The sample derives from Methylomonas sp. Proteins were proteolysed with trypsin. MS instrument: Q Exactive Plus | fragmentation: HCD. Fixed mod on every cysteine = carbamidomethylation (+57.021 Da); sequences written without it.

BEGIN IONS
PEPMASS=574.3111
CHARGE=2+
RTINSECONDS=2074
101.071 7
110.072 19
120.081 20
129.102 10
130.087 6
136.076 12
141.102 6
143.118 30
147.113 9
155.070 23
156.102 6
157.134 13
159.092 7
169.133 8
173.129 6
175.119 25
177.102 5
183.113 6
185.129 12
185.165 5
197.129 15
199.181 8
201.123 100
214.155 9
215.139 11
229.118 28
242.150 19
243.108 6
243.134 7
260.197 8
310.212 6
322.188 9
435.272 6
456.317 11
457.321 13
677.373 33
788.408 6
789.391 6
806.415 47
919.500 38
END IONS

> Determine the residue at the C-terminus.
R, arginine.

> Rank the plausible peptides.
DIIENQLFR
ID confidence: 99%

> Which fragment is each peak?
101.071 imm Q
120.081 imm F
175.119 y1
201.123 a2
214.155 QL-CO internal
215.139 IE-CO internal
229.118 b2
242.150 QL internal
243.108 NQ internal
243.134 IE internal
322.188 y2
435.272 y3
677.373 y5
788.408 y6-H2O
789.391 y6-NH3
806.415 y6
919.500 y7

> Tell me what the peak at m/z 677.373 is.
The peak at m/z 677.373 is y5: the last 5 residues (NQLFR), charge 1+.